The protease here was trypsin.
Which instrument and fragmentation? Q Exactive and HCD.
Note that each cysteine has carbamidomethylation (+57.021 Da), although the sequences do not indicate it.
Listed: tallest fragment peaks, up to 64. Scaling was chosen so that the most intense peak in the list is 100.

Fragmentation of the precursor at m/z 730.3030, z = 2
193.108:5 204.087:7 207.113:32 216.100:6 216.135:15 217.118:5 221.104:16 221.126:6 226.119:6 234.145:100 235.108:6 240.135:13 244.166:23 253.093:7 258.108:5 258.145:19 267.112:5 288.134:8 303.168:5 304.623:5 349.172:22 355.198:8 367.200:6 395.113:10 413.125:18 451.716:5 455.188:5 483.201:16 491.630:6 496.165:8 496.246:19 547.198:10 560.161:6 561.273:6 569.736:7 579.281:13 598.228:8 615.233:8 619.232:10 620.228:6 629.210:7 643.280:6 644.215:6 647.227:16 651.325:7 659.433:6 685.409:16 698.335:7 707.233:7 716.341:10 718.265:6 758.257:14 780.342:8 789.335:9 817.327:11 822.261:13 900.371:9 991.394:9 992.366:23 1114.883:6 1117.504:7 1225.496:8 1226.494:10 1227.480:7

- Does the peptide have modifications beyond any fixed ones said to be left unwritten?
  Yes, the following: oxidation on M8 and deamidation on N10.

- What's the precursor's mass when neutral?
  It comes to 1458.591 Da, via (m/z − 1.00728) × 2.

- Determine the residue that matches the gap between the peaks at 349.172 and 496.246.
  The distance between the peaks is 147.074, which fits the residue mass of phenylalanine (F), 147.068.

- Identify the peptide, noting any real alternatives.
  * VASFCDHM(ox)FN(deam)SK - 0.99

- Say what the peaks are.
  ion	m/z
y2-H2O	216.135
y2-NH3	217.118
y2	234.145
b3-H2O	240.135
b3	258.145
y3	349.172
CDH internal	413.125
y4	496.246
DHM(ox)F internal	547.198
CDHM(ox) internal	560.161
y5-CH4SO	579.281
y5	643.280
y6-CH4SO	716.341
y6	780.342
a7	789.335
b7	817.327
b8-CH4SO	900.371
y8-CH4SO	991.394
y10-CH4SO	1225.496
y10-CH4SO isotope	1226.494

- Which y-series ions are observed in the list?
  y2, y3, y4, y5 and y6.

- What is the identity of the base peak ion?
  m/z 234.145 = y2; the last 2 residues (SK), charge 1+.